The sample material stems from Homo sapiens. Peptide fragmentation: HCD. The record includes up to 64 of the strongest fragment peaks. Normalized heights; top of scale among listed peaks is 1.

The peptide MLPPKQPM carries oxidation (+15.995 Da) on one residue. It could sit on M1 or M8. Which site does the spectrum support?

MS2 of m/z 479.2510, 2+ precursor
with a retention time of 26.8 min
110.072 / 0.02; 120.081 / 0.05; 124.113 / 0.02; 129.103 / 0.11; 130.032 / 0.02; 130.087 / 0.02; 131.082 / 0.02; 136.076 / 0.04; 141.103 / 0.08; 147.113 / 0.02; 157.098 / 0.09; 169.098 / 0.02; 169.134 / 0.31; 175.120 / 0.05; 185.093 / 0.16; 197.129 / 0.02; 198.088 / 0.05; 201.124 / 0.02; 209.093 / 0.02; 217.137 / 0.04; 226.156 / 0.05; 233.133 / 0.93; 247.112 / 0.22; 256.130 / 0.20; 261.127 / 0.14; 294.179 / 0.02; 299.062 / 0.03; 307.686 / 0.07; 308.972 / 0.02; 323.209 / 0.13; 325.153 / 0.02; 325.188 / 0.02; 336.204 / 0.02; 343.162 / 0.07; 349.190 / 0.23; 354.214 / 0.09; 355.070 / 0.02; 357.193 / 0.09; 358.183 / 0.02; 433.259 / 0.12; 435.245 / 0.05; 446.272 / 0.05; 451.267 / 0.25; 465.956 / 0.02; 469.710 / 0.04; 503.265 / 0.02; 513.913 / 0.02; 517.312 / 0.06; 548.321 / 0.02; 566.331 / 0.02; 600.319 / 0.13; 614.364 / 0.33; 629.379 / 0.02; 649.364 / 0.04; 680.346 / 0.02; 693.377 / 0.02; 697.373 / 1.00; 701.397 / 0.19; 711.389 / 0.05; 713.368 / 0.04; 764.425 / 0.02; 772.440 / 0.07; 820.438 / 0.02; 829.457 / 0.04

The site turns out to be M1: M[+15.9949]LPPKQPM. Supporting ion data: y2 at 247.112, y6++ at 349.190 and y6 at 697.373. Fit: M1, not M8.

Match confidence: fairly confident, 95%
Annotated peaks: 197.129 b2-CH4SO; 226.156 PK internal; 233.133 a2; 247.112 y2; 261.127 b2; 323.209 PPK internal; 349.190 y6++; 354.214 PKQ internal; 358.183 b3; 451.267 PPKQ internal; 503.265 y4; 548.321 PPKQP internal; 600.319 y5; 680.346 y6-NH3; 693.377 b6-H2O; 697.373 y6; 711.389 b6